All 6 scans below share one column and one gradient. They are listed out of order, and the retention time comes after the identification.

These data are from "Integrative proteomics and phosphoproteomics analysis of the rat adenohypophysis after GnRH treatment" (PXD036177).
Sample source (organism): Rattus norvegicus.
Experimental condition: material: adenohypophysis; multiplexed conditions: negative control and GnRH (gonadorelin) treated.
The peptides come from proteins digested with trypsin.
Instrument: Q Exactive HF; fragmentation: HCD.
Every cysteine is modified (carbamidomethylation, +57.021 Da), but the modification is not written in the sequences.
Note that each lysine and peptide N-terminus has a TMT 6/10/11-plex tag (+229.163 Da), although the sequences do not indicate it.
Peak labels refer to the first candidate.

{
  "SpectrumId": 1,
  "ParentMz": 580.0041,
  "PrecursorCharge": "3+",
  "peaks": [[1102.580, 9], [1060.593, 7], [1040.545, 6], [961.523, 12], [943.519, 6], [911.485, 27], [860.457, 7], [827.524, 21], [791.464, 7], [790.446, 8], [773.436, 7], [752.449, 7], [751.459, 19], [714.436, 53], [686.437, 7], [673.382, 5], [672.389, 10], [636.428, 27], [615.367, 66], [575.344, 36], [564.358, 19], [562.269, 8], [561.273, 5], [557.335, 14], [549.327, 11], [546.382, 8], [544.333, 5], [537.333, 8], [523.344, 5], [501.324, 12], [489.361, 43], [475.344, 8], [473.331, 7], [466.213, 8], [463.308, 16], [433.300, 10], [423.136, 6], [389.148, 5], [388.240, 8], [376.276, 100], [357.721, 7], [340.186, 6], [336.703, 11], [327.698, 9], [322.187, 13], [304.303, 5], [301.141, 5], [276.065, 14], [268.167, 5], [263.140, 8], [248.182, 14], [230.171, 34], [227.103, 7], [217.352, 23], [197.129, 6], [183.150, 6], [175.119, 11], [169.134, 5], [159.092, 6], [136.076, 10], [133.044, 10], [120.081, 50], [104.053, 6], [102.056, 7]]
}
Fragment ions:
m/z 376.276: y1 +K
m/z 489.361: y2 +L
m/z 636.428: y3 +F
m/z 751.459: y4 +D
m/z 911.485: y5 +C
m/z 388.240: b2 +SA
m/z 501.324: b3 +I
m/z 615.367: b4 +N
m/z 714.436: b5 +V
m/z 827.524: b6 +L
m/z 1102.580: b8 +CD
m/z 473.331: a3
m/z 686.437: a5
m/z 276.065: CD internal
m/z 389.148: LCD internal
m/z 423.136: CDF internal
m/z 120.081: imm F
m/z 133.044: imm C(cam)
m/z 230.171: cleaved tag
Sequence: SAINVLCDFLK
Probability correct: 99%
Could also be: none
tR = 53.1 min

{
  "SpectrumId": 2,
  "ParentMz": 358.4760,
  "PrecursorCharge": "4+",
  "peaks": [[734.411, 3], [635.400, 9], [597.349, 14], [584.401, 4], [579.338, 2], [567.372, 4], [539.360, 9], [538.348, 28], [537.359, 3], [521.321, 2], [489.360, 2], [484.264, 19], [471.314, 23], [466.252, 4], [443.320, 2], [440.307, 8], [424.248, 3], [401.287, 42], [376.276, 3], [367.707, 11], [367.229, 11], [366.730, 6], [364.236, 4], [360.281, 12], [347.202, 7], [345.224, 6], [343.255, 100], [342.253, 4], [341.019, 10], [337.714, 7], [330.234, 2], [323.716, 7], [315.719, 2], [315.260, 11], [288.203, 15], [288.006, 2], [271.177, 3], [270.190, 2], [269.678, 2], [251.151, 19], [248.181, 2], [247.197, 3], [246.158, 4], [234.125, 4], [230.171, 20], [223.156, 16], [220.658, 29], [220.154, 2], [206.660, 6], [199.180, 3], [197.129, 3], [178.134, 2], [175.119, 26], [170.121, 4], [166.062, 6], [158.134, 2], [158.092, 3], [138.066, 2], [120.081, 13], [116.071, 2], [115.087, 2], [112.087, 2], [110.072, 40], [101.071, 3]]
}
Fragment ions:
m/z 175.119: y1 +R
m/z 246.158: y2 +A
m/z 347.202: y3 +T
m/z 484.264: y4 +H
m/z 597.349: y5 +I
m/z 734.411: y6 +H
m/z 367.707: y6++
m/z 424.248: y7++ +L
m/z 343.255: b1 +L
m/z 471.314: b2 +Q
m/z 584.401: b3 +I
m/z 158.092: y1-NH3
m/z 466.252: y4-H2O
m/z 234.125: y4-NH3++
m/z 579.338: y5-H2O
m/z 567.372: b3-NH3
m/z 315.260: a1
m/z 443.320: a2
m/z 223.156: LH-CO internal
m/z 251.151: LH internal
m/z 364.236: ILH internal
m/z 101.071: imm Q
m/z 110.072: imm H
m/z 112.087: imm R-NH3
m/z 230.171: cleaved tag
Sequence: LQILHIHTAR
Probability correct: 99%
Could also be: none
Probably co-isolated: IPPHLLR (3+), giving y2 288.203, y3 401.287, b2 440.307, b3 537.359, y4 538.348, y5 635.400
tR = 31.3 min

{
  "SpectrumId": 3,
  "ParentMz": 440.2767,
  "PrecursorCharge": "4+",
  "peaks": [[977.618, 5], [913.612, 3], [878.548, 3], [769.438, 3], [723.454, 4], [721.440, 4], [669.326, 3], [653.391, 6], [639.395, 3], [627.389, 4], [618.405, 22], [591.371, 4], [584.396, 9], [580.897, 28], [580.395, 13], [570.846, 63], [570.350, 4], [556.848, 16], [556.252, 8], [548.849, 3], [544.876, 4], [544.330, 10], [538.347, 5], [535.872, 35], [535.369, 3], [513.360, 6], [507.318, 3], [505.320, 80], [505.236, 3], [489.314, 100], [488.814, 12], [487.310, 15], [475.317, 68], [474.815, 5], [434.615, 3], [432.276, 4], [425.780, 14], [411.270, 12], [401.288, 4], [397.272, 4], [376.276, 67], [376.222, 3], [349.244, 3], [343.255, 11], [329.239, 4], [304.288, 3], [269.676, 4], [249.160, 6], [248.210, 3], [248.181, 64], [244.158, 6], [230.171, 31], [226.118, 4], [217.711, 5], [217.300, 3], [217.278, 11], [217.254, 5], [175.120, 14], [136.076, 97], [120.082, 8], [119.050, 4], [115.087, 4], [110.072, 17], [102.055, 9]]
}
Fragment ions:
m/z 376.276: y1 +K
m/z 505.320: y2 +E
m/z 618.405: y3 +L
m/z 411.270: b3++ +KFS
m/z 878.548: b4 +G
m/z 977.618: b5 +V
m/z 489.314: b5++
m/z 570.846: b6++ +Y
m/z 627.389: b7++ +L
m/z 487.310: y2-H2O
m/z 244.158: y2-H2O++
m/z 376.222: VYL internal
m/z 102.055: imm E
m/z 120.082: imm F
m/z 136.076: imm Y
m/z 230.171: cleaved tag
Sequence: KFSGVYLEK
Probability correct: 99%
Could also be: none
Probably co-isolated: LLGAPTHILR (3+), giving y1 175.120, y3 401.288, b3 513.360, y4 538.347, b4 584.396, y5 639.395
tR = 38.4 min

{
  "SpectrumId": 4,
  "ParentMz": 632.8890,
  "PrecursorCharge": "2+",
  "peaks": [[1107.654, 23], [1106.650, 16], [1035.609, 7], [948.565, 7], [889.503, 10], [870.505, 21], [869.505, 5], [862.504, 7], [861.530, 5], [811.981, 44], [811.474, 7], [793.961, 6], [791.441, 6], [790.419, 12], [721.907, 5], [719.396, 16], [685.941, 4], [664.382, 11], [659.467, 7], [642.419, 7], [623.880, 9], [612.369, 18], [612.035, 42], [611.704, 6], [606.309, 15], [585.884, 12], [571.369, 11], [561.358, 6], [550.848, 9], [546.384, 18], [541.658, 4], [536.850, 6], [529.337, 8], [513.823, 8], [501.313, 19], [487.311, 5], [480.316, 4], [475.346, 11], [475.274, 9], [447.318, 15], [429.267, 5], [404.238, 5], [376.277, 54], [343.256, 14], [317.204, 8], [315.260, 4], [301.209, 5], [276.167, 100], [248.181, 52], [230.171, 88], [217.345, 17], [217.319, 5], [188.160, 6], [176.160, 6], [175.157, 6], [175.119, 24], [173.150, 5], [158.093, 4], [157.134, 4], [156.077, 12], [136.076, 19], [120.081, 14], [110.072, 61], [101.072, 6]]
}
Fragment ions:
m/z 376.277: y1 +K
m/z 475.346: y2 +V
m/z 546.384: y3 +A
m/z 659.467: y4 +L
m/z 861.530: y6 +AM
m/z 948.565: y7 +S
m/z 317.204: b1 +S
m/z 404.238: b2 +S
m/z 475.274: b3 +A
m/z 606.309: b4 +M
m/z 719.396: b5 +L
m/z 889.503: b7 +AV
m/z 623.880: parent-H2O++
m/z 230.171: cleaved tag
Sequence: SSAMLAVK
Probability correct: 99%
Could also be: none
tR = 34.0 min

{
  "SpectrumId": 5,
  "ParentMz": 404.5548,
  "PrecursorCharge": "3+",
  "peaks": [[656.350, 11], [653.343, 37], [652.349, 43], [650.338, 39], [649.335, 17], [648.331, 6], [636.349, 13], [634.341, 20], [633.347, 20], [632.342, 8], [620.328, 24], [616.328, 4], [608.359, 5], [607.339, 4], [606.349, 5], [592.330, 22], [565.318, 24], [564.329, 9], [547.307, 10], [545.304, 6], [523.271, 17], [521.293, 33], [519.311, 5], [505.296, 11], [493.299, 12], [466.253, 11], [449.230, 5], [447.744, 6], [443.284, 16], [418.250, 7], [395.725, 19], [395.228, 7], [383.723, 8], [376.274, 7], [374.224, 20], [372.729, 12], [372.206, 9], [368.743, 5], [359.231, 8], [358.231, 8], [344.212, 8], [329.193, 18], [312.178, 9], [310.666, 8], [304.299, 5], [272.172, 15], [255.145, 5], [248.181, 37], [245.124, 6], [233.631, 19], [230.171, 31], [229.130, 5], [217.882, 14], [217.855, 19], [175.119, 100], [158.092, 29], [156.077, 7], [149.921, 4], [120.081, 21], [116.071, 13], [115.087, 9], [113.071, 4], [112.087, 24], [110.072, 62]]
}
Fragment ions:
m/z 175.119: y1 +R
m/z 272.172: y2 +P
m/z 329.193: y3 +G
m/z 466.253: y4 +H
m/z 233.631: y4++
m/z 523.271: y5 +G
m/z 620.328: y6 +P
m/z 310.666: y6++
m/z 374.224: b2 +GS
m/z 521.293: b3 +F
m/z 592.330: b4 +A
m/z 158.092: y1-NH3
m/z 255.145: y2-NH3
m/z 449.230: y4-NH3
m/z 493.299: a3
m/z 110.072: imm H
m/z 112.087: imm R-NH3
m/z 120.081: imm F
m/z 230.171: cleaved tag
Sequence: GSFAPGHGPR
Probability correct: 99%
Could also be: none
tR = 13.4 min

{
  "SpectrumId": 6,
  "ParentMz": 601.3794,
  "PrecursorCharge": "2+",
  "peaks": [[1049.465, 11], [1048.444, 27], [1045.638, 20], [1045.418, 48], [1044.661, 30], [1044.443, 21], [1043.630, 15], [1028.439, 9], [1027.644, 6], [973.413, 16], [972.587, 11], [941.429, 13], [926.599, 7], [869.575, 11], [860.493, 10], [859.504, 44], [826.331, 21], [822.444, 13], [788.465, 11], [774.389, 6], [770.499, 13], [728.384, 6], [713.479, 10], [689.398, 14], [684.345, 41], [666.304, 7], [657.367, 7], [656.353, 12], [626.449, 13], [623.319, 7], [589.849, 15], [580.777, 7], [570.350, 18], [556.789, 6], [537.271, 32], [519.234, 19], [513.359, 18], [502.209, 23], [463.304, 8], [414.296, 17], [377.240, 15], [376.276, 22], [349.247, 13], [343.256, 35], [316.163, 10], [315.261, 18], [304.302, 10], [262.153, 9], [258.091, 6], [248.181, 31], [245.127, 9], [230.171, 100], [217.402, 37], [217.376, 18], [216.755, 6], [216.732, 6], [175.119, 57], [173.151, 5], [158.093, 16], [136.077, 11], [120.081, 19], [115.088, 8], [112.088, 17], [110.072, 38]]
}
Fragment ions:
m/z 175.119: y1 +R
m/z 689.398: y7
m/z 788.465: y8 +V
m/z 859.504: y9 +A
m/z 343.256: b1 +I
m/z 414.296: b2 +A
m/z 513.359: b3 +V
m/z 626.449: b4 +I
m/z 713.479: b5 +S
m/z 770.499: b6 +G
m/z 869.575: b7 +V
m/z 926.599: b8 +G
m/z 1027.644: b9 +T
m/z 158.093: y1-NH3
m/z 316.163: y3-NH3
m/z 315.261: a1
m/z 112.088: imm R-NH3
m/z 230.171: cleaved tag
Sequence: IAVISGVGTR
Probability correct: 99%
Could also be: none
Probably co-isolated: FCFPCSR (2+), giving y2 262.153, y4 519.234, b2 537.271, y5 666.304, b3 684.345, b5 941.429
tR = 37.1 min